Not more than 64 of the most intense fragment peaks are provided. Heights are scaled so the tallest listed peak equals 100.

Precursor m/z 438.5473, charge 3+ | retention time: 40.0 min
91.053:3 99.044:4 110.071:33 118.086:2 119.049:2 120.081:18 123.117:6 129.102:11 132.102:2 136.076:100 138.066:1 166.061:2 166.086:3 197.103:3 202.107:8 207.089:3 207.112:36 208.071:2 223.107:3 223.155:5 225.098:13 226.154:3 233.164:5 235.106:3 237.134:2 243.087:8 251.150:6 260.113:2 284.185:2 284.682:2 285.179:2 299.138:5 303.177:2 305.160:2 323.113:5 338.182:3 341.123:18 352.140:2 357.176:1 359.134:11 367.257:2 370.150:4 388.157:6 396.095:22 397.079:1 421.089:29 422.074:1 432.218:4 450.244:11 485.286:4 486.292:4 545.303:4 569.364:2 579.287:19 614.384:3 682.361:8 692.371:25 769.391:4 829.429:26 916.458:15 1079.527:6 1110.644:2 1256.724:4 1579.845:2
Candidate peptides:
1. AYYSHLEGARF (99%)
Modified residues: none
Monoisotopic mass: 1312.6200 Da
Precursor mass error: +0.0 ppm
Backbone bonds with an ion: 7 of 10
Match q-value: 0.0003
Organism: Homo sapiens
Stretches of unproven order: A1-Y2, G8-R10
Peak assignments: H immonium at 110.071; F immonium at 120.081; Y immonium at 136.076; y_1 at 166.086; internal SH-CO at 197.103; a_2 at 207.112; internal HL-CO at 223.155; internal SH at 225.098; b_2 at 235.106; internal HL at 251.150; y_2-NH3 at 305.160; internal SHL at 338.182; y_4 at 450.244; y_5 at 579.287; y_6 at 692.371; y_7 at 829.429; y_8 at 916.458; y_9 at 1079.527

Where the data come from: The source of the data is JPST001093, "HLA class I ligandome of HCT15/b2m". The sample was obtained from Homo sapiens. No protease step here; the peptides were measured undigested. The peptides were measured on Q Exactive.